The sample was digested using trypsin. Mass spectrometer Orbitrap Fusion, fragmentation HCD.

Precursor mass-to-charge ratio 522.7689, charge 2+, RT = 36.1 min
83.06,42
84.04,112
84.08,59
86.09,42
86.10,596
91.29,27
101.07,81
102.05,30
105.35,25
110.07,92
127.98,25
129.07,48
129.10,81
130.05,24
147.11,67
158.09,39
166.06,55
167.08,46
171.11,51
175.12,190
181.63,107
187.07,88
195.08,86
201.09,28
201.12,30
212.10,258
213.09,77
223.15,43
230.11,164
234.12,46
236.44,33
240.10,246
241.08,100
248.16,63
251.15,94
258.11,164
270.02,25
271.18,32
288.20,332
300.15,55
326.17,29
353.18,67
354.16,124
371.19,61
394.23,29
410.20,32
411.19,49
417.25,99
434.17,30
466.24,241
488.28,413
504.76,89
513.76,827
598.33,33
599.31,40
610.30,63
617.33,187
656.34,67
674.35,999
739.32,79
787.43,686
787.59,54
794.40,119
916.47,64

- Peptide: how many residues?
  The peptide is 9 residues long.

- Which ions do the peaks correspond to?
  imm(E-H2O) at 84.04, imm(L/I) at 86.10, a1 at 101.07, imm(E) at 102.05, y1-NH3 at 158.09, internal LG at 171.11, y1 at 175.12, internal GE at 187.07, internal EA at 201.09, a2 at 230.11, b2-H2O at 240.10, b2-NH3 at 241.08, b2 at 258.11, y2-NH3 at 271.18, y2 at 288.20, internal ELG at 300.15, b3-H2O at 353.18, b3-NH3 at 354.16, b3 at 371.19, b4-NH3 at 411.19, y3 at 417.25, y4 at 488.28, prec-H2O²⁺ at 513.76, y5-H2O at 599.31, y5 at 617.33, y6-H2O at 656.34, y6 at 674.35, b7-H2O at 739.32, y7 at 787.43, y8 at 916.47

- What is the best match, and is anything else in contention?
  - QELGEAELR | very high, 99%

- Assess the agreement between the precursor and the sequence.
  Theoretical m/z = 522.7696, thus error = -1.4 ppm.

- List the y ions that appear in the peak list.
  y1, y2, y3, y4, y5, y6, y7 and y8.

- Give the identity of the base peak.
  m/z 674.35 is labelled y6, which refers to the last 6 residues (GEAELR), charge 1+.